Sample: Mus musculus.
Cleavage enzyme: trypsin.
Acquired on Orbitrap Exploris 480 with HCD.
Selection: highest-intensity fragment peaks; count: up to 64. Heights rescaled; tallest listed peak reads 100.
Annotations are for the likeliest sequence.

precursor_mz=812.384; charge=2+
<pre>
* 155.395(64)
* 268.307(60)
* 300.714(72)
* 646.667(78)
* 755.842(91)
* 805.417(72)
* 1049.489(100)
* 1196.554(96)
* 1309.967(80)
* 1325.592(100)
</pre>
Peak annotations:
* 755.842 = y13(2+)
* 805.417 = y7
* 1049.489 = y9
* 1196.554 = y10
* 1325.592 = y11
Rank 1: LGQEFDETTADNRK
How sure: fairly high, 90%
PTMs: none
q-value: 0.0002
Protein: Myelin P2 protein (Pmp2, P24526)
Measured neutral mass: 1622.753 Da